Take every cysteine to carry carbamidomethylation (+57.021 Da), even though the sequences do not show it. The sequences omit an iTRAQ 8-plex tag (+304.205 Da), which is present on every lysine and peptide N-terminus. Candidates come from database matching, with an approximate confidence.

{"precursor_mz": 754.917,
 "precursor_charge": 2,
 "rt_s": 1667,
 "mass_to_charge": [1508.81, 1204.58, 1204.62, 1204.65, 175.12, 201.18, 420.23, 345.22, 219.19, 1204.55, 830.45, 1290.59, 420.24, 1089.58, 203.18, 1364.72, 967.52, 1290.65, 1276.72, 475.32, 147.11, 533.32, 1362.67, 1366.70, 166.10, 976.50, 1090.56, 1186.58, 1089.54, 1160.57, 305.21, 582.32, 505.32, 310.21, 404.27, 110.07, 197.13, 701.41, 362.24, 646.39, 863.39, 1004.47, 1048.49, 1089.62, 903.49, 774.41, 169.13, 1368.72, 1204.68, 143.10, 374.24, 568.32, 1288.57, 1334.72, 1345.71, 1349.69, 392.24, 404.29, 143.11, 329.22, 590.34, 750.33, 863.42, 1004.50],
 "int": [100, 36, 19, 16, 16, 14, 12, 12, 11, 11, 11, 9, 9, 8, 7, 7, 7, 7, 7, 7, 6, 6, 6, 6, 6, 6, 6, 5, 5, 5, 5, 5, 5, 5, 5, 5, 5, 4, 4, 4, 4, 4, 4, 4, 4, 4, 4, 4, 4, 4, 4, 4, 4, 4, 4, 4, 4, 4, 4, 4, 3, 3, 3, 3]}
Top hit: SITENLSDGLR, 0.70
Observed mass: 1507.819 Da
Annotation: y1 175.12, y3 345.22, y7 774.41, y9 1004.50, b1 392.24, b2 505.32, b10 1334.72, b9-NH3 1204.58, intact tag 305.21

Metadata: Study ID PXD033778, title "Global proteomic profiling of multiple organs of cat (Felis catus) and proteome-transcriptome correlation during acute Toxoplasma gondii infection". Derived from Felis catus. The sample: time: 7 days post-infection. Proteins were proteolysed with trypsin. Analysis was carried out on TripleTOF 5600.